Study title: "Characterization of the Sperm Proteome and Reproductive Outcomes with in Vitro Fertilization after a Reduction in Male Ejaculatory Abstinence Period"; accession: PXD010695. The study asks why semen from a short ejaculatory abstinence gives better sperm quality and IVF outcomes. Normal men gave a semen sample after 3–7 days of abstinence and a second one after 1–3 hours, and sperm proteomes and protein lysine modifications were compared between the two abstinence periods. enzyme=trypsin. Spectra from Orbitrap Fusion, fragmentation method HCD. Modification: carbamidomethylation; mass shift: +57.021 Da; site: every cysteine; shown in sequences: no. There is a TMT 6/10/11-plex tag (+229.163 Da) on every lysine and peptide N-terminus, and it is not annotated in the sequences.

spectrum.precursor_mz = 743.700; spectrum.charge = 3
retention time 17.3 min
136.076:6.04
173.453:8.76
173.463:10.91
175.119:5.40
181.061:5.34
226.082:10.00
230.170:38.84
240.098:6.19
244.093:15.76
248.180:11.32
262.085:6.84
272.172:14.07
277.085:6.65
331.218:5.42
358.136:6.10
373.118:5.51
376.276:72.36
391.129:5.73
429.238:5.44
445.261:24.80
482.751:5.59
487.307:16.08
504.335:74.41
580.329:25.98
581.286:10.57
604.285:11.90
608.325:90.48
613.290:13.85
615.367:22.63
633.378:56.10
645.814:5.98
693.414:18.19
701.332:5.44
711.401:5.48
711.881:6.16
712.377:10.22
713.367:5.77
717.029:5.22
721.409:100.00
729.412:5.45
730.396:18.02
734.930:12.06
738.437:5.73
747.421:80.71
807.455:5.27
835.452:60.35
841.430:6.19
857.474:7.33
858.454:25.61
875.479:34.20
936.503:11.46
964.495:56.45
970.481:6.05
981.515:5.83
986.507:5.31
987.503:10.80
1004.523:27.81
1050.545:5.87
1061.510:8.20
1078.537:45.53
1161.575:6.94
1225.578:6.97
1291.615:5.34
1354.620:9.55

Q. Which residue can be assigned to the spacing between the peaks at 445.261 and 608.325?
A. The match is tyrosine (Y): gap 163.064, residue mass 163.063.

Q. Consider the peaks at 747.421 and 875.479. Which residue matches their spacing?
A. For a gap of 128.058, the match is glutamine (Q), with residue mass 128.059.

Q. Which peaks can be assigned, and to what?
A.
- 136.076: Imm-Y
- 226.082: internal NE-H2O
- 230.170: cleaved tag
- 244.093: internal NE
- 262.085: internal NM[Oxidation]
- 277.085: internal M[Oxidation]E
- 331.218: b1+
- 358.136: internal NEN
- 373.118: internal ENM[Oxidation]-H2O
- 376.276: y1+
- 391.129: internal ENM[Oxidation]
- 429.238: y5-H2O++
- 445.261: b2+
- 487.307: y2-NH3+
- 504.335: y2+
- 580.329: a3+
- 608.325: b3+
- 615.367: y3-H2O+
- 633.378: y3+
- 693.414: a4+
- 721.409: b4+
- 729.412: y4-H2O+
- 730.396: y4-NH3+
- 747.421: y4+
- 807.455: a5+
- 835.452: b5+
- 857.474: y5-H2O+
- 858.454: y5-NH3+
- 875.479: y5+
- 936.503: a6+
- 964.495: b6+
- 986.507: y6-H2O+
- 987.503: y6-NH3+
- 1004.523: y6+
- 1050.545: a7+
- 1061.510: b7-NH3+
- 1078.537: b7+
- 1161.575: b8-CH4SO+
- 1225.578: b8+
- 1354.620: b9+

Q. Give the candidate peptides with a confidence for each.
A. TNYINENM[Oxidation]EQNEQK
Match confidence: 99%

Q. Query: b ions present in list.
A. b1, b2, b3, b4, b5, b6, b7, b8 and b9.